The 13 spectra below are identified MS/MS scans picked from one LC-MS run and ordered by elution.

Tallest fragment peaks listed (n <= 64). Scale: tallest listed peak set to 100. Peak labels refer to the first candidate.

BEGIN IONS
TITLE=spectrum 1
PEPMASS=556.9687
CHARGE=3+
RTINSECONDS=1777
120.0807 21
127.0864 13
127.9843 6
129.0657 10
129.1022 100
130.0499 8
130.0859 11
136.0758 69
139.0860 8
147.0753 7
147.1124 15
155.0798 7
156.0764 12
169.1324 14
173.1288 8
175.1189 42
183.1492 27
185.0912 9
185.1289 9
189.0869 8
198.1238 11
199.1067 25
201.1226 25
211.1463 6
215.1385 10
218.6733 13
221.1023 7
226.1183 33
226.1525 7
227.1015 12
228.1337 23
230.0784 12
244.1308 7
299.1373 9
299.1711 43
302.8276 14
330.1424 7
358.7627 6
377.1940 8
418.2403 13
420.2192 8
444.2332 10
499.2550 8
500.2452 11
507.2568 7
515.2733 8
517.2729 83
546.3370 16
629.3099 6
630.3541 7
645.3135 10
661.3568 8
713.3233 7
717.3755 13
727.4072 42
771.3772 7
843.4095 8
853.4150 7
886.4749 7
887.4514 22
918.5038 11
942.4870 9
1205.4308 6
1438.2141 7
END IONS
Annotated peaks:
- y1, 175.12
- y4, 420.22
- y5, 517.27
- y6, 630.35
- y7, 727.41
- b7, 717.38
- b9, 942.49
- y5-17, 500.25
- b2-17, 211.15
- b4-17^2+, 199.11
Proposed sequence: VKEGTTTPQPIPSGTR (confidence 90%)
Modifications: none
Chemical formula: C71H121N21O25
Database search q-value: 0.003
Peptide ends: one end was not made by the enzyme

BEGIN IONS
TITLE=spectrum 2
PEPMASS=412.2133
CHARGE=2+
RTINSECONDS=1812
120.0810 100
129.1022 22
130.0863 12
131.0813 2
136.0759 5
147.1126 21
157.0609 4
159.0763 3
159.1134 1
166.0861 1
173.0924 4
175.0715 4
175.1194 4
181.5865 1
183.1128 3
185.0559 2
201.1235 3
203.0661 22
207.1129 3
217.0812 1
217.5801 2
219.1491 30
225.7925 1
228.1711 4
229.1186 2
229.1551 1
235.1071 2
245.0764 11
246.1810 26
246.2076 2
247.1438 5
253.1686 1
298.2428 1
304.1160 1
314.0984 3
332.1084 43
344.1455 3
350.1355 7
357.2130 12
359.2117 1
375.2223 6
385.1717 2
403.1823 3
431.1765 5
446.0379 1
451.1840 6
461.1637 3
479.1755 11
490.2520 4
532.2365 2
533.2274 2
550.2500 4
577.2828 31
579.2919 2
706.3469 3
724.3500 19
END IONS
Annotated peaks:
- y1, 147.11
- y2, 246.18
- y3, 375.22
- y4, 490.25
- y5, 577.28
- y6, 724.35
- b2, 247.14
- y1-18, 129.10
- y1-17, 130.09
- y2-18, 228.17
- y2-17, 229.16
- y3-18, 357.21
- y6-18, 706.35
- a2, 219.15
- int. SD-28, 175.07
- int. SD-18, 185.06
- int. EV-28, 201.12
- int. SD, 203.07
- int. FS-28, 207.11
- int. DE-28, 217.08
- int. EV, 229.12
- int. FS, 235.11
- int. DE, 245.08
- int. SDE-18, 314.10
- int. SDE, 332.11
- int. DEV, 344.15
- int. FSD, 350.14
- int. SDEV, 431.18
- int. FSDE, 479.18
- Imm-F, 120.08
Proposed sequence: VFSDEVK (confidence 99%)
Modifications: none
Chemical formula: C37H58N8O13
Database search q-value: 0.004

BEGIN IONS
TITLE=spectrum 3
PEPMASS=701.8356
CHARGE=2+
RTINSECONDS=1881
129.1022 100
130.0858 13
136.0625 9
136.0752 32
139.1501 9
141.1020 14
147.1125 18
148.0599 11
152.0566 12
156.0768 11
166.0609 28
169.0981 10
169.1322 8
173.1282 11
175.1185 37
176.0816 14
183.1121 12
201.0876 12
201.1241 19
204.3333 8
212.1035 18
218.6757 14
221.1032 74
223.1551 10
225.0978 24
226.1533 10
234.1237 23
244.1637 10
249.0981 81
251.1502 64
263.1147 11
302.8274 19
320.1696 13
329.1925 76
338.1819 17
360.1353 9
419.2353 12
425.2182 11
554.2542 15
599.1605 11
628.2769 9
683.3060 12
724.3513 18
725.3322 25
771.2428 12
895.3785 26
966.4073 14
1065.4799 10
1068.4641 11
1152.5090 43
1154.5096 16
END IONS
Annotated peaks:
- y1, 175.12
- y3, 425.22
- y4, 554.25
- y5, 683.31
- y7, 895.38
- y8, 966.41
- y9, 1065.48
- y10, 1152.51
- b2, 251.15
- b3, 338.18
- b3-18, 320.17
- b4-18, 419.24
- a2, 223.16
- Imm-Y, 136.08
Proposed sequence: LHSVAPDEEYSR (confidence 99%)
Modifications: none
Chemical formula: C60H91N17O22
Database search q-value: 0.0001
Peptide ends: one end was not made by the enzyme

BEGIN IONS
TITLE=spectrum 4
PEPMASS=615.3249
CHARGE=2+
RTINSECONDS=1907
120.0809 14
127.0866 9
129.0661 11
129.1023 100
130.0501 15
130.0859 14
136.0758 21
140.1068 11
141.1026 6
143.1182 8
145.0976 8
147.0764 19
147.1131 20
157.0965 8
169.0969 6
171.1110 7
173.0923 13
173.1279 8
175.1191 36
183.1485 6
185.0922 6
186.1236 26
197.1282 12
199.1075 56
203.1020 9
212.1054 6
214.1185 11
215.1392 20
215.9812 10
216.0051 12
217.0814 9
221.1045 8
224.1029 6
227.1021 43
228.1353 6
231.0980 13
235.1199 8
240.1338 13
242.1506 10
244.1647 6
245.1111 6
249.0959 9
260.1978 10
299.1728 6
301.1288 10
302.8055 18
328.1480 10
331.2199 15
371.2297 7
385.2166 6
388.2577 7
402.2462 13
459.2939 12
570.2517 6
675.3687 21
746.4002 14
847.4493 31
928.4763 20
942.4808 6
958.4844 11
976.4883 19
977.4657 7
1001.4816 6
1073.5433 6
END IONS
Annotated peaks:
- y1, 147.11
- y2, 260.20
- y3, 388.26
- y4, 459.29
- y6, 675.37
- y7, 746.40
- y8, 847.45
- y9, 976.49
- y10, 1073.54
- b2, 157.10
- y1-17, 130.09
- y3-17, 371.23
- y9-18, 958.48
- a2, 129.10
- int. PET, 328.15
Proposed sequence: GVPETASEAQLK (confidence 99%)
Modifications: none
Chemical formula: C52H88N14O20
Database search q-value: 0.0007
Peptide ends: one end was not made by the enzyme

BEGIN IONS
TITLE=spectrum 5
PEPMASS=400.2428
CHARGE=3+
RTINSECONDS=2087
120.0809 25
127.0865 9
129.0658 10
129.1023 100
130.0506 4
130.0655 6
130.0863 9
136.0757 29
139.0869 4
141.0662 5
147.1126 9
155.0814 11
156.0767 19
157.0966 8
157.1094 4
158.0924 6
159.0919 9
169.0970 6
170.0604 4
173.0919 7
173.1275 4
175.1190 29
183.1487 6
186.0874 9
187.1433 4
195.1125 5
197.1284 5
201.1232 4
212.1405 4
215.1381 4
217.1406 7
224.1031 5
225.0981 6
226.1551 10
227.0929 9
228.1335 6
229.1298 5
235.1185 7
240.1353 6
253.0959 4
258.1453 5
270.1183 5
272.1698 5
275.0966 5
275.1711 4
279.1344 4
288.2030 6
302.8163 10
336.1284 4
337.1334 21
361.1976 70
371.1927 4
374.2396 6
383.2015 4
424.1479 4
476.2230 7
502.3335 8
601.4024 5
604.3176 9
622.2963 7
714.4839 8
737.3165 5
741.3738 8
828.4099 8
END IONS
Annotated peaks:
- y1, 147.11
- y2, 275.17
- y3, 374.24
- y4, 502.33
- y5, 601.40
- y6, 714.48
- b2, 157.10
- b3, 228.13
- y1-17, 130.09
- y2-17, 258.15
- b2-18, 139.09
- a2, 129.10
- int. GAG, 186.09
- int. GAEL, 371.19
Proposed sequence: VGAGAELVKVQK (confidence 98%)
Modifications: none
Chemical formula: C53H95N15O16
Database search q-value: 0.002
Peptide ends: one end was not made by the enzyme

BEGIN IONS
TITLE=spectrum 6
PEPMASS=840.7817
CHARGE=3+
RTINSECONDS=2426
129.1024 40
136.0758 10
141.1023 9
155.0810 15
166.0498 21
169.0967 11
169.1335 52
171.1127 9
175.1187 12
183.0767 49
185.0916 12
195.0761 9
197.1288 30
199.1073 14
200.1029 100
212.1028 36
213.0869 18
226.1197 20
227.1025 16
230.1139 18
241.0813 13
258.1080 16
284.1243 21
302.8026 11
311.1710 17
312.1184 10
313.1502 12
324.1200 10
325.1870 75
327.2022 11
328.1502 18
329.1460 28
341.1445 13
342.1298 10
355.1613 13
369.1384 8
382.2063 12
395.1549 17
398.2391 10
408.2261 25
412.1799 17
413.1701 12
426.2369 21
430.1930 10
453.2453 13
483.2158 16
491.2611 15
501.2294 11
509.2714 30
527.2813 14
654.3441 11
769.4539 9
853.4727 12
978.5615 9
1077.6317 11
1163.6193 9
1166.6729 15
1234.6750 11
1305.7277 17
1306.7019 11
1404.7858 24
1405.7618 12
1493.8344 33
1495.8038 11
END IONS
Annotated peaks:
- y8, 769.45
- y15, 1493.83
- b2, 200.10
- b3, 329.15
- b4, 430.19
- b5, 501.23
- y2-18, 171.11
- y6-17, 527.28
- b2-17, 183.08
- b3-17, 312.12
- b4-18, 412.18
- b4-17, 413.17
- b5-18, 483.22
- int. PNV, 311.17
- int. PVQ, 325.19
- int. PTK, 327.20
- int. TPE, 328.15
- int. PNVA, 382.21
- int. PTKA, 398.24
- int. PVQT, 426.24
- int. PNVAA, 453.25
- int. PETPTK, 654.34
Proposed sequence: AQETAPVQTTPETPTKAKPNVAAVA (confidence 90%)
Modifications: none
Chemical formula: C109H182N30O38
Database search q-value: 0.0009
Peptide ends: one end was not made by the enzyme

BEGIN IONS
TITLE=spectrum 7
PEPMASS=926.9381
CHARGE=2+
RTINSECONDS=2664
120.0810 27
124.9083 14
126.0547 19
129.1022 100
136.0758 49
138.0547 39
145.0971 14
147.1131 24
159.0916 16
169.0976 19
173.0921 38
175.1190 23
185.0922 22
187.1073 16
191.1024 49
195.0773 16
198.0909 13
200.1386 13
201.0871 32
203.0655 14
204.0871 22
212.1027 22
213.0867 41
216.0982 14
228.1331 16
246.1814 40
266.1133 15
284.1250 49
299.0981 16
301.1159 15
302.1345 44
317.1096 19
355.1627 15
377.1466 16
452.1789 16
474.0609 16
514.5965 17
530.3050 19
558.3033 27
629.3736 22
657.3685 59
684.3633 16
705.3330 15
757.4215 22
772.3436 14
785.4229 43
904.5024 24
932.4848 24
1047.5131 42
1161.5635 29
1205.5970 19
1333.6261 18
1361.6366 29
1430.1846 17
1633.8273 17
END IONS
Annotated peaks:
- y2, 191.10
- b6, 558.30
- b7, 657.37
- b8, 785.42
- b9, 932.48
- b10, 1047.51
- b11, 1161.56
- b13, 1361.64
- y2-18, 173.09
- y3-18, 302.13
- a6, 530.31
- a7, 629.37
- a9, 904.50
- int. GTG, 216.10
- int. DNA, 301.12
- int. FDN, 377.15
- Imm-F, 120.08
Proposed sequence: SRGTGVVQFDNAETAETA (confidence 90%)
Modifications: none
Chemical formula: C76H121N23O31
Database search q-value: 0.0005
Peptide ends: one end was not made by the enzyme

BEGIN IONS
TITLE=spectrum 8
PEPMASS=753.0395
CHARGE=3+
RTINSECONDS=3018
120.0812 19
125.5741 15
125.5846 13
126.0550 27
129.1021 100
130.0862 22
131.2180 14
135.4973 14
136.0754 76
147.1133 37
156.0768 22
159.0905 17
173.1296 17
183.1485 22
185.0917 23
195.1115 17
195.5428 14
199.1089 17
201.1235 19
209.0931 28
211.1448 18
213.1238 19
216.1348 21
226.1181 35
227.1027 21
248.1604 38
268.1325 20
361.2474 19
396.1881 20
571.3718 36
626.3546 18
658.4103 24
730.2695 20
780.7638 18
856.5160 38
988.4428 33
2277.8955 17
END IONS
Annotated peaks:
- y1, 147.11
- y2, 248.16
- y3, 361.25
- y5, 571.37
- y6, 658.41
- y8, 856.52
- y12^2+, 626.35
- y1-18, 129.10
- y1-17, 130.09
- b7-17, 730.27
- int. PPSN, 396.19
Proposed sequence: ASLDDNMATSPPSNPTSPLLTK (confidence 90%)
Modifications: none
Chemical formula: C95H157N25O36S
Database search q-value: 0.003
Peptide ends: one end was not made by the enzyme

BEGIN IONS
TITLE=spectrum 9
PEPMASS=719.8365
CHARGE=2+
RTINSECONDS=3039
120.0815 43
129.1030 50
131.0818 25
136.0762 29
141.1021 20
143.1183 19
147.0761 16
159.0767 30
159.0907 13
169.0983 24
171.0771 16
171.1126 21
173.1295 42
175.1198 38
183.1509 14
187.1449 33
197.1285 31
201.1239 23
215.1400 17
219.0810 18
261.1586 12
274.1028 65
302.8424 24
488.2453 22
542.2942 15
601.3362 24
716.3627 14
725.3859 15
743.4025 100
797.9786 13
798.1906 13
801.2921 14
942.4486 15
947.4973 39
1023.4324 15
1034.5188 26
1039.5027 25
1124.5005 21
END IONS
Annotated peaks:
- y1, 175.12
- y7, 743.40
- y9, 947.50
- y10, 1034.52
- b2, 159.08
- b3, 274.10
- y5-17, 542.29
- y7-18, 725.39
- a2, 131.08
- Imm-F, 120.08
Proposed sequence: SADMSGFPSPLSSR (confidence 90%)
Modifications: none
Chemical formula: C60H95N17O22S
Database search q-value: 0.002
Peptide ends: one end was not made by the enzyme

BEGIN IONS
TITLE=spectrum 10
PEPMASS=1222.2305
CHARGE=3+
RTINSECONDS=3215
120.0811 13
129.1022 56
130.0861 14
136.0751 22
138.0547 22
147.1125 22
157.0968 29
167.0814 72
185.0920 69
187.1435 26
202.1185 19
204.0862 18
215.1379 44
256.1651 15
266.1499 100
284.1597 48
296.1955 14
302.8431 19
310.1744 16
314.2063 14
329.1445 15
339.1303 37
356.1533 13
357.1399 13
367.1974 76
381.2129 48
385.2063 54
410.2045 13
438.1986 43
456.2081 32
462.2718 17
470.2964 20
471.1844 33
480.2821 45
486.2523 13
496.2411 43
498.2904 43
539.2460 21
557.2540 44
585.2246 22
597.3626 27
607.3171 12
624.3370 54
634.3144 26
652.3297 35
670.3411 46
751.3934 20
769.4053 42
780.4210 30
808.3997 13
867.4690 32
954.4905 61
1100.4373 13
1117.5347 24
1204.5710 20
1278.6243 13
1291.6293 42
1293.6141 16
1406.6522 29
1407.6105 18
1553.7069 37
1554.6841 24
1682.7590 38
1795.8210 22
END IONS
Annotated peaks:
- y1, 147.11
- y2, 310.17
- y3, 381.21
- y4, 496.24
- y5, 624.34
- y7, 780.42
- y8, 867.47
- y9, 954.49
- y10, 1117.53
- y11, 1204.57
- y12, 1291.63
- y13, 1406.65
- y14, 1553.71
- y15, 1682.76
- y16, 1795.82
- b4, 357.14
- b5, 456.21
- b6, 557.25
- b7, 670.34
- b8, 769.41
- y1-18, 129.10
- y1-17, 130.09
- y5-17, 607.32
- b4-18, 339.13
- b5-18, 438.20
- b6-18, 539.25
- b7-18, 652.33
- b8-18, 751.39
- a4, 329.14
- int. VG, 157.10
- int. PS-18, 167.08
- int. PS, 185.09
- int. TL-28, 187.14
- int. TL, 215.14
- int. PSV-18, 266.15
- int. PSV, 284.16
- int. VTL-18, 296.20
- int. VTL, 314.21
- int. PSGN, 356.15
- int. PSVT, 385.21
- int. PSGND, 471.18
- int. PSVTL, 498.29
- int. PSVTLV, 597.36
- Imm-F, 120.08
- Imm-Y, 136.08
Proposed sequence: GDPSVTLVGGPSGNDGGNSAEIEFDSSYSSGVKDAYK selected as M+1 (confidence 90%)
Modifications: none
Chemical formula: C155H235N41O62
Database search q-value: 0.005

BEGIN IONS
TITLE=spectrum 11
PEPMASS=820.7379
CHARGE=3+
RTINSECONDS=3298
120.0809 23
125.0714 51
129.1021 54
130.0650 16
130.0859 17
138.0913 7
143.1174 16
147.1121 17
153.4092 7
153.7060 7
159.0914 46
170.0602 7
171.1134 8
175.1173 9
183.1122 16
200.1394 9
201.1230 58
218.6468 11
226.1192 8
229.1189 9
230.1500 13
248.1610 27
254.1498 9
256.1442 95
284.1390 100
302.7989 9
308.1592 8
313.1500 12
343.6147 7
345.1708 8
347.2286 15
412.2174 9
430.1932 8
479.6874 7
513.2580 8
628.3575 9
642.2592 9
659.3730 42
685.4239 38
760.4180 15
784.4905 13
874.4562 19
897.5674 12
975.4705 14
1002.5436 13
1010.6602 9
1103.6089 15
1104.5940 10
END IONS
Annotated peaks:
- y1, 147.11
- y2, 248.16
- y3, 347.23
- y6, 659.37
- y7, 760.42
- y8, 874.46
- y9, 1002.54
- y10, 1103.61
- b2, 229.12
- y1-18, 129.10
- y1-17, 130.09
- y2-18, 230.15
- b3-18, 308.16
- a2, 201.12
- int. NTP, 313.15
- int. PSQV, 412.22
- Imm-W, 159.09
Proposed sequence: EVPWWGDGESTLTKNTPSQVTK (confidence 90%)
Modifications: none
Chemical formula: C109H166N28O37
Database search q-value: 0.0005
Peptide ends: one end was not made by the enzyme

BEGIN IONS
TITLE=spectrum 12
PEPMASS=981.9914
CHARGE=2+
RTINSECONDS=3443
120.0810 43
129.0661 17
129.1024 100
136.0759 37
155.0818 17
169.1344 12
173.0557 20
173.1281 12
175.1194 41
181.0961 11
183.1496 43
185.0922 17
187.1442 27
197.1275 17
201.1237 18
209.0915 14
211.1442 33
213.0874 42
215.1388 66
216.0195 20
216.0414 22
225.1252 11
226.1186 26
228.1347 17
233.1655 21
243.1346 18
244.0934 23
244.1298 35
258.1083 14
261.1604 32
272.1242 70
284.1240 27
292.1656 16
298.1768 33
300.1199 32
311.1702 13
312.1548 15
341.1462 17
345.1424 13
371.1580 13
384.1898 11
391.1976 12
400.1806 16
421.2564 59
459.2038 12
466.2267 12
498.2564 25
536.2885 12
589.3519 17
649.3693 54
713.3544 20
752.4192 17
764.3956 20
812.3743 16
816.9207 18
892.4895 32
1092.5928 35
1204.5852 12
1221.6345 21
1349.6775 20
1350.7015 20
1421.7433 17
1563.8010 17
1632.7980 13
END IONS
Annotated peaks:
- y1, 175.12
- y3, 421.26
- y4, 536.29
- y5, 649.37
- y6, 764.40
- y7, 892.49
- y15^2+, 816.92
- b2, 243.13
- b2-18, 225.13
- b3-18, 312.15
- a2, 215.14
- int. DAG, 244.09
- int. GAE, 258.11
- int. PDA, 284.12
- int. LSP, 298.18
- int. SPD, 300.12
- int. PDAG, 341.15
- int. GAES, 345.14
- int. SPDA, 371.16
- Imm-F, 120.08
Proposed sequence: ELSPDAGAESIKDLDFVR selected as M+1 (confidence 99%)
Modifications: none
Chemical formula: C85H136N22O31
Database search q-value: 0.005

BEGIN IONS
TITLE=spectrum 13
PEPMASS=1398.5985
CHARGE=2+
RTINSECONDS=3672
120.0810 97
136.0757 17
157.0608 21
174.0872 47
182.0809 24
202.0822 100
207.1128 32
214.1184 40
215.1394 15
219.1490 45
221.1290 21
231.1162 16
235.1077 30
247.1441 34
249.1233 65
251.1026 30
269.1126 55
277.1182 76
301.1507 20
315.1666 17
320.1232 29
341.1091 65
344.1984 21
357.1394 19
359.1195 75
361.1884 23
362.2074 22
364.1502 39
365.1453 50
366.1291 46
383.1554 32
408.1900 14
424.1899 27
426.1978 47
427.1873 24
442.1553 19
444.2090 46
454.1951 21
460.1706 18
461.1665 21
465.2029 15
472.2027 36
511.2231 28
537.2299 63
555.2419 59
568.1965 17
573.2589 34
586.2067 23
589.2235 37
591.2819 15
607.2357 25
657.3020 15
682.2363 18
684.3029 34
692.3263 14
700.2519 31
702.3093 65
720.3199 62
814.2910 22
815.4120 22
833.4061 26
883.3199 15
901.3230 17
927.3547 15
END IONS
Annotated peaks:
- y1, 182.08
- y2, 269.11
- y3, 383.16
- b4, 359.12
- b5, 472.20
- b7, 720.32
- b8, 833.41
- y2-18, 251.10
- y3-18, 365.15
- y3-17, 366.13
- b4-18, 341.11
- b5-18, 454.20
- b6-18, 555.24
- b7-18, 702.31
- a5, 444.21
- a7, 692.33
- int. VNS, 301.15
- int. ITF-18, 344.20
- int. PSGD, 357.14
- int. FVN, 361.19
- int. ITF, 362.21
- int. SFE, 364.15
- Imm-F, 120.08
- Imm-Y, 136.08
Proposed sequence: EGGDITFIGGPSGDDGGNSASFEFVNSY (confidence 90%)
Modifications: none
Chemical formula: C121H170N30O47
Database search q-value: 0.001
Peptide ends: one end was not made by the enzyme

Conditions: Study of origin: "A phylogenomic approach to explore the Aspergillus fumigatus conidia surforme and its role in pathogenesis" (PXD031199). Conditions of this sample: material: conidial surface peptides (trypsin shaving); medium: potato dextrose agar. The protease used was trypsin. Acquisition was done on Q Exactive HF.